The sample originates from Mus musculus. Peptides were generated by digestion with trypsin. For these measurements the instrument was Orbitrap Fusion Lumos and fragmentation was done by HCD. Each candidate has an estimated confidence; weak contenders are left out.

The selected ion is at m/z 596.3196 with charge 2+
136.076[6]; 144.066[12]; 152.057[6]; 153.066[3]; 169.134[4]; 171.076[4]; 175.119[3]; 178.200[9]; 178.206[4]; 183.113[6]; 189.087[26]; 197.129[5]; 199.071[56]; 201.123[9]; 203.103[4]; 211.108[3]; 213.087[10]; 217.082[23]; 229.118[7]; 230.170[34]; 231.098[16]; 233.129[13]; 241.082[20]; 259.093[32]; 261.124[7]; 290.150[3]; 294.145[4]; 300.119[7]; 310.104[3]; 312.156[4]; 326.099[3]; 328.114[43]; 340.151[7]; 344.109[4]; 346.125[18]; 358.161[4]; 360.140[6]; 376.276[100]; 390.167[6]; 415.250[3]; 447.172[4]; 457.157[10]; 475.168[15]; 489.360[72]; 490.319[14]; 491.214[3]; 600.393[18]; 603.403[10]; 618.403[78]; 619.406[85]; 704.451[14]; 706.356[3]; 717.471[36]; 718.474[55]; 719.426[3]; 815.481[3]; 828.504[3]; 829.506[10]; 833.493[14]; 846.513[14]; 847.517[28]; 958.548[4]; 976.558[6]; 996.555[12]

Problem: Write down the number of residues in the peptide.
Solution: The peptide is 8 residues long.

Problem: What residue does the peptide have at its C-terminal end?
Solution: Lysine, symbol K.

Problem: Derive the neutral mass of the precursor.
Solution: 1190.625 Da [(m/z − 1.00728) × 2].

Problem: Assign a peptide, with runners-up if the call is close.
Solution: DTEEVELK(+229.16), confident

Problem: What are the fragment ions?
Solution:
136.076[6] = ?; 144.066[12] = ?; 152.057[6] = ?; 153.066[3] = ?; 169.134[4] = ?; 171.076[4] = ?; 175.119[3] = ?; 178.200[9] = ?; 178.206[4] = ?; 183.113[6] = ?; 189.087[26] = a2; 197.129[5] = ?; 199.071[56] = b2-H2O; 201.123[9] = internal EV-CO; 203.103[4] = internal TE-CO; 211.108[3] = internal EV-H2O; 213.087[10] = internal TE-H2O; 217.082[23] = b2; 229.118[7] = internal EV; 230.170[34] = whole tag; 231.098[16] = internal TE; 233.129[13] = ?; 241.082[20] = internal EE-H2O; 259.093[32] = internal EE; 261.124[7] = ?; 290.150[3] = ?; 294.145[4] = ?; 300.119[7] = ?; 310.104[3] = ?; 312.156[4] = ?; 326.099[3] = ?; 328.114[43] = b3-H2O; 340.151[7] = internal EEV-H2O; 344.109[4] = ?; 346.125[18] = b3; 358.161[4] = internal EEV; 360.140[6] = internal TEE; 376.276[100] = y1; 390.167[6] = ?; 415.250[3] = y5-NH3(2+); 447.172[4] = a4; 457.157[10] = b4-H2O; 475.168[15] = b4; 489.360[72] = y2; 490.319[14] = ?; 491.214[3] = ?; 600.393[18] = y3-H2O; 603.403[10] = ?; 618.403[78] = y3; 619.406[85] = ?; 704.451[14] = ?; 706.356[3] = ?; 717.471[36] = y4; 718.474[55] = ?; 719.426[3] = ?; 815.481[3] = ?; 828.504[3] = y5-H2O; 829.506[10] = ?; 833.493[14] = ?; 846.513[14] = y5; 847.517[28] = ?; 958.548[4] = ?; 976.558[6] = ?; 996.555[12] = ?

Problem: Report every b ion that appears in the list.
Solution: b2, b3 and b4.

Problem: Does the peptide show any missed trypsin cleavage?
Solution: No.

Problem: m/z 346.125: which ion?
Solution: At m/z 346.125: b3, corresponding to the first 3 residues (DTE), charge 1+.

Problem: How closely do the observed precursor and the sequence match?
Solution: Compared with the calculated m/z (596.3189), the error amounts to +1.1 ppm.